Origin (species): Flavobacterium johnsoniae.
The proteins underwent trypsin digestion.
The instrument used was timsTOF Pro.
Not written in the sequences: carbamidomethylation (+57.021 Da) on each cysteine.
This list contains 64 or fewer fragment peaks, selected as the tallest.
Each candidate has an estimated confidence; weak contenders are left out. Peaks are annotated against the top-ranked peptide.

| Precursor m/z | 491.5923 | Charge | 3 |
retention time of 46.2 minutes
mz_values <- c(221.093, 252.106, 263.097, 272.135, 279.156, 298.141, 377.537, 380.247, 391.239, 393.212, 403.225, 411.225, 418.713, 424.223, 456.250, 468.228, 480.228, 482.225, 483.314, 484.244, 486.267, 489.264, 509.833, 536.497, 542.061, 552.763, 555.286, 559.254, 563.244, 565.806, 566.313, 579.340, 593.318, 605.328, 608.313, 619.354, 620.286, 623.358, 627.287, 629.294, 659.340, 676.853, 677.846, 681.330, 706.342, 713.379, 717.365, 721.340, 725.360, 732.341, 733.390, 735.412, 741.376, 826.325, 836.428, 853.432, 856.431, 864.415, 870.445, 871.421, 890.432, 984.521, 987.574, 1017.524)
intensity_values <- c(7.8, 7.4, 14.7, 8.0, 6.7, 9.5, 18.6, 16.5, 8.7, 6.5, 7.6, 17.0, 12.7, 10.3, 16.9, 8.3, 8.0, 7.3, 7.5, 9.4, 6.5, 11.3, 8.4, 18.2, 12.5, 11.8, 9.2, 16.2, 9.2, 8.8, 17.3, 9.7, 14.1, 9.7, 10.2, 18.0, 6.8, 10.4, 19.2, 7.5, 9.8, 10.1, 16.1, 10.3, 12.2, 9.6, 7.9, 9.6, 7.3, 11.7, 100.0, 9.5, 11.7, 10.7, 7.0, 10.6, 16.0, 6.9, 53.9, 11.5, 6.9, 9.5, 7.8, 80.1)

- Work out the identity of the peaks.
  391.239: y3 +LMK
619.354: y5 +ID
733.390: y6 +N
870.445: y7 +H
1017.524: y8 +F
565.806: y9++ +L
377.537: y9+++
456.250: b4
484.244: b8++
853.432: y7-NH3
418.713: b7-H2O++

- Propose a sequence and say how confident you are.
  DNLLFHNIDLMK, 99%